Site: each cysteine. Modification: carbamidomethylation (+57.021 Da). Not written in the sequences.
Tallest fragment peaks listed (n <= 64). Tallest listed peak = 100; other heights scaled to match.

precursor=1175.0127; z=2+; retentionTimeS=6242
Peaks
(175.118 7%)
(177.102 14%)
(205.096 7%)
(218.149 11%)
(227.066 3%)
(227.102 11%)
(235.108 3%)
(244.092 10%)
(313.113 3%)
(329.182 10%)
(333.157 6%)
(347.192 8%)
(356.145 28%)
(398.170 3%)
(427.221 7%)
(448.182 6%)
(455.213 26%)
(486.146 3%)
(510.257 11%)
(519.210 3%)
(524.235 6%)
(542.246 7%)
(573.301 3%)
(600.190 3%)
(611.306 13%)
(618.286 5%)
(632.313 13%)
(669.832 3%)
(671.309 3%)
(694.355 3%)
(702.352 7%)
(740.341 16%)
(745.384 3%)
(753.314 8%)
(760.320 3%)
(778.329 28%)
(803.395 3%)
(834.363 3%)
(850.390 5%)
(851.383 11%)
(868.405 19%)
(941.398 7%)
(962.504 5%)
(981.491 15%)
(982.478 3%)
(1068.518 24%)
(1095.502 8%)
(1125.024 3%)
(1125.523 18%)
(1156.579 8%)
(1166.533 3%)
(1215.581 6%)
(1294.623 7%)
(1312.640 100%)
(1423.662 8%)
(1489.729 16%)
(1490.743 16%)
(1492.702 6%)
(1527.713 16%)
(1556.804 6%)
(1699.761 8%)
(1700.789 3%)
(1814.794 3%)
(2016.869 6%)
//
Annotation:
ion	m/z
a2	177.10
b2	205.10
y2	218.15
internal FS	235.11
internal QD	244.09
y3-H2O	329.18
b3	333.16
y3	347.19
b4	448.18
y4	510.26
internal PFSLQ	573.30
y5	611.31
y6	740.34
y15²⁺	850.39
y7-NH3	851.38
y7	868.41
y8	981.49
y9	1068.52
y10	1215.58
y11-H2O	1294.62
y11	1312.64
y12-NH3	1423.66
y13	1527.71
y15	1699.76
y16	1814.79
y18	2016.87
Likeliest peptide: GFQDSDGDSQPFSLQETYEAK [very strong]
PTMs: none
Monoisotopic mass: 2348.0081 Da
Explained intensity: 54%
Backbone bonds with an ion: 16 of 20
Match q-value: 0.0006
Protein: Septin-8 (Septin8, Q8CHH9)
Protein positions: 309-329
Termini: one end was not made by the enzyme
Residues the ladder does not order: G1-F2, G7-D8, S9-Q10, A20-K21

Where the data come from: Sample origin: Mus musculus. Experimental condition: genotype: wild type. The peptides result from digestion with trypsin. These are HCD spectra acquired on Q Exactive Plus.